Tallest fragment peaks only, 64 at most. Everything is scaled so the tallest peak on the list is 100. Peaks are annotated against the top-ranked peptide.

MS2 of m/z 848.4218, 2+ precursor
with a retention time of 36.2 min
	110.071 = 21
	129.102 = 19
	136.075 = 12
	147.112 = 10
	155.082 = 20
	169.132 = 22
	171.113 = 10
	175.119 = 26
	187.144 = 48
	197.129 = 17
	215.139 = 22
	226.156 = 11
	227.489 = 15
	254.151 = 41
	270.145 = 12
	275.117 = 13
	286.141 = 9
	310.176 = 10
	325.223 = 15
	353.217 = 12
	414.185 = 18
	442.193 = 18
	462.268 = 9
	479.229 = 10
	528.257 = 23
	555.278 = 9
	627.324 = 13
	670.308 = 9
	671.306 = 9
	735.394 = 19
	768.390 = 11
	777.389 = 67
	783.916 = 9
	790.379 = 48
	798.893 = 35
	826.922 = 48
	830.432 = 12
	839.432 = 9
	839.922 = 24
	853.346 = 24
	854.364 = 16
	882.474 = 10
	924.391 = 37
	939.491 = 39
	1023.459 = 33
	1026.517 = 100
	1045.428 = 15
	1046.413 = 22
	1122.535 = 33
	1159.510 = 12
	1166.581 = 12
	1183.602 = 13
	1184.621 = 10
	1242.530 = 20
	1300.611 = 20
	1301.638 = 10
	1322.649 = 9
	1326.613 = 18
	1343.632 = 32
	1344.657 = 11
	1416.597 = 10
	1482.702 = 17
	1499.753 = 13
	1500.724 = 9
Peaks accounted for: y1 +R at 175.119, y4 +SLS at 462.268, y7 +SSV at 735.394, y8 +F at 882.474, y9 +G at 939.491, y10 +S at 1026.517, y11 +R(cit) at 1183.602, y12 +C(cam) at 1343.632, y14 +GV at 1499.753, y15++ +P at 798.893, b2 +VP at 197.129, b3 +G at 254.151, b4 +V at 353.217, y11-NH3 at 1166.581, y12-NH3 at 1326.613, y14-NH3 at 1482.702, y15-NH3++ at 790.379, a2 at 169.132, a3 at 226.156, a4 at 325.223, precursor-H2O++ at 839.432, precursor-NH3++ at 839.922, int. PG at 155.082
Candidates, best first: {"VPGVC(cam)R(cit)SGFSSVSLSR": "90%"}
Molecular formula: C71H118N22O24S
Intensity explained: 43%
Bond coverage: 11 of 15
Residues whose order the peaks leave open: S10-V12, S13-S15

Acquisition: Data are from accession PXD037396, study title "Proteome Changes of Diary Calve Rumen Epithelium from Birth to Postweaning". Organism of origin: Bos taurus. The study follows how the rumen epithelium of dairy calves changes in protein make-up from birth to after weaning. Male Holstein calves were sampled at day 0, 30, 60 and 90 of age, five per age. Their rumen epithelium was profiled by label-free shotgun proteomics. Sample details: strain: Holstein; material: rumen epithelium. Digest: trypsin. Fragment spectra were generated by HCD and measured on Q Exactive HF.